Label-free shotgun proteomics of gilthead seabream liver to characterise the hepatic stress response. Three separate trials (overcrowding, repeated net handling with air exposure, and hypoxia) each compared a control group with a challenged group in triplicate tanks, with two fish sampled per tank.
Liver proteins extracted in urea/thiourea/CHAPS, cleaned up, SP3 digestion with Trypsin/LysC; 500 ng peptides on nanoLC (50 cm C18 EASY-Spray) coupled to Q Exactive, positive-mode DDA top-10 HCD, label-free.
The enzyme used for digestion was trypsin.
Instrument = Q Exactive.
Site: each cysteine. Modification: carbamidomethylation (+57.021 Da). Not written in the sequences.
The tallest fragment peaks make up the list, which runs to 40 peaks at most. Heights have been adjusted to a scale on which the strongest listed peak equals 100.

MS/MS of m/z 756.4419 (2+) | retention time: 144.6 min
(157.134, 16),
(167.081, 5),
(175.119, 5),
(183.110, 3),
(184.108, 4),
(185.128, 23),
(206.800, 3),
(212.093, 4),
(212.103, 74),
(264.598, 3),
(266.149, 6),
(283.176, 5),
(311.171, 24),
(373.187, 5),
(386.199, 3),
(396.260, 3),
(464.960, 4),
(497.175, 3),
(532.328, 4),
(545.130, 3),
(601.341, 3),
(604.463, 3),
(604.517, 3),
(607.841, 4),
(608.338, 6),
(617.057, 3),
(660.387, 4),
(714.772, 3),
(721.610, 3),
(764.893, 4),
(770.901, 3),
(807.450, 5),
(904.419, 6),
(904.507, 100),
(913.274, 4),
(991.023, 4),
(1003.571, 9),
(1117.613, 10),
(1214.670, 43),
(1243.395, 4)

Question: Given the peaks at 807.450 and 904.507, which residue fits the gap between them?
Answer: They sit 97.057 apart, and that matches proline (P) (residue mass 97.053).

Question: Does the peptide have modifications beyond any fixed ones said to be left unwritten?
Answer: No reportable modification.

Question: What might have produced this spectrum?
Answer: ALIPNVPFQMLLR 99%

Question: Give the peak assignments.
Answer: y1 at 175.12 | y4 at 532.33 | y5 at 660.39 | y6 at 807.45 | y7 at 904.51 | y8 at 1003.57 | y9 at 1117.61 | y10 at 1214.67 | y10++ at 607.84 | b2 at 185.13 | a2 at 157.13 | internal PN-CO at 184.11 | internal PN at 212.10 | internal PNV at 311.17 | internal PFQ at 373.19

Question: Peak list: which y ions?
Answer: y1, y4, y5, y6, y7, y8, y9 and y10.